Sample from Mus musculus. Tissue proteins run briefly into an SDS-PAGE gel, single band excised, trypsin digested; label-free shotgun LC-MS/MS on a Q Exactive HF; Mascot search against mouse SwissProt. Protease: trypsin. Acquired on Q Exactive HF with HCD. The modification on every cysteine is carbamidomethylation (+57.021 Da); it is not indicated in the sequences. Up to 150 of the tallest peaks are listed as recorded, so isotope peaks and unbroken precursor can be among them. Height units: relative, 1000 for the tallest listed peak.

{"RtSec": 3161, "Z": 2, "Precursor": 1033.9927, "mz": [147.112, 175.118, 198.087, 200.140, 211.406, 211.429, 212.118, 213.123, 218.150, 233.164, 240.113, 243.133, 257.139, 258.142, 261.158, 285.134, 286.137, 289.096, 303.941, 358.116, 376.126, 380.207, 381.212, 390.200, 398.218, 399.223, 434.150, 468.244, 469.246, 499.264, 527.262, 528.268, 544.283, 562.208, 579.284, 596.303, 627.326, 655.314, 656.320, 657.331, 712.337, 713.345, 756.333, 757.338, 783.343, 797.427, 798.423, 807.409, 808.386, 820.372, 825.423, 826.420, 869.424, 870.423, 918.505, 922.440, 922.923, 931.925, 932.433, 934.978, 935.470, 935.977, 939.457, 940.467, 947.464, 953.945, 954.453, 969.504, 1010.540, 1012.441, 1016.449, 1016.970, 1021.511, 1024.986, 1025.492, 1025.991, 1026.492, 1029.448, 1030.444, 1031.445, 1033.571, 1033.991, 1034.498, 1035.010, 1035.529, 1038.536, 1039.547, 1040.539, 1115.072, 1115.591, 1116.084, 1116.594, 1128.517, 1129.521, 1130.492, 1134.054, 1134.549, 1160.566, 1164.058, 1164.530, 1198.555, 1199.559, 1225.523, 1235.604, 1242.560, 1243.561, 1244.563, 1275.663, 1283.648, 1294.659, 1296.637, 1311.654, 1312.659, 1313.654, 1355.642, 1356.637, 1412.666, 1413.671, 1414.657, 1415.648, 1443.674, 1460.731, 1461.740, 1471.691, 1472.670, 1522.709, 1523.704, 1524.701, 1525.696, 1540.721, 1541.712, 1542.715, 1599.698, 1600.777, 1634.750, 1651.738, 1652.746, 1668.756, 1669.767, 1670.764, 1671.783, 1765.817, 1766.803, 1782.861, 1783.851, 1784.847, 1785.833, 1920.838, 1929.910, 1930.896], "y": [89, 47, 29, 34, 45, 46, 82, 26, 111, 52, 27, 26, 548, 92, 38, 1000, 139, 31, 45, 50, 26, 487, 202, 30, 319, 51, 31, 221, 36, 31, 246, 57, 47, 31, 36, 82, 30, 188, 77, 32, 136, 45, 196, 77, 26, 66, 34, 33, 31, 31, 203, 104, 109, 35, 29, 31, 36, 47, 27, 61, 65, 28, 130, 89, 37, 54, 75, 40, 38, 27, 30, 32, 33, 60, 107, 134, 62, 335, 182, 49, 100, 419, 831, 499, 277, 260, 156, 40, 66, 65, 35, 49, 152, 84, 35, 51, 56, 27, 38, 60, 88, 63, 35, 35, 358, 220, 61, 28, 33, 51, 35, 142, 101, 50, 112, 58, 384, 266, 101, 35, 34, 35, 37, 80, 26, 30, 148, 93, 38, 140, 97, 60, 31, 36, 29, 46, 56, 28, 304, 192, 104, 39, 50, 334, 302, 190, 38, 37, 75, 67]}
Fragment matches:
  147.112 y1 +K
  218.150 y2 +A
  468.244 y4 +SY
  596.303 y5 +Q
  756.333 y6 +C
  869.424 y7 +L
  1029.448 y8 +C
  1128.517 y9 +V
  1242.560 y10 +N
  1355.642 y11 +I
  1412.666 y12 +G
  1540.721 y13 +Q
  1669.767 y14 +E
  1782.861 y15 +I
  1929.910 y16 +F
  285.134 b2 +HF
  398.218 b3 +I
  527.262 b4 +E
  655.314 b5 +Q
  712.337 b6 +G
  825.423 b7 +I
  939.457 b8 +N
  1038.536 b9 +V
  1198.555 b10 +C
  1311.654 b11 +L
  1471.691 b12 +C
  200.140 y2-H2O
  1225.523 y10-NH3
  1522.709 y13-H2O
  1523.704 y13-NH3
  1651.738 y14-H2O
  1652.746 y14-NH3
  1765.817 y15-NH3
  380.207 b3-H2O
  807.409 b7-H2O
  922.440 b8-NH3
  1021.511 b9-NH3
  1668.756 b14-H2O
  257.139 a2
  499.264 a4
  627.326 a5
  797.427 a7
  1010.540 a9
  1283.648 a11
  1024.986 p-H2O++
  1033.991 p++
  233.164 int FI-CO
  243.133 int IE
  261.158 int FI
  289.096 int CQ
  358.116 int CQS-H2O
  376.126 int CQS
  390.200 int FIE
  434.150 int CLC
  562.208 int CLCQ
  258.142 a2 iso1
  286.137 b2 iso1
  381.212 b3-H2O iso1
  399.223 b3 iso1
  469.246 y4 iso1
  528.268 b4 iso1
  656.320 b5 iso1
  713.345 b6 iso1
  757.338 y6 iso1
  798.423 a7 iso1
  826.420 b7 iso1
  870.423 y7 iso1
  940.467 b8 iso1
  1025.492 p-H2O++ iso1
  1025.991 p-H2O++ iso2
  1026.492 p-H2O++ iso3
  1030.444 y8 iso1
  1031.445 y8 iso2
  1034.498 p++ iso1
  1039.547 b9 iso1
  1129.521 y9 iso1
  1199.559 b10 iso1
  1243.561 y10 iso1
  1244.563 y10 iso2
  1312.659 b11 iso1
  1313.654 b11 iso2
  1356.637 y11 iso1
  1413.671 y12 iso1
  1524.701 y13-NH3 iso1
  1525.696 y13-NH3 iso2
  1541.712 y13 iso1
  1542.715 y13 iso2
  1670.764 y14 iso1
  1783.851 y15 iso1
  1784.847 y15 iso2
Proposed sequence: HFIEQGINVCLCQSYAK (near certain, 99%)
Modifications: only the fixed ones
Monoisotopic mass: 2065.9714 Da
Mass error: -0.3 ppm
Bonds covered: 15 of 16
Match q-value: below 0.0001
Source protein: Aspartate aminotransferase, mitochondrial (Got2, P05202)
Measured neutral mass: 2065.971 Da
Order not fixed by the main ion series: S14-Y15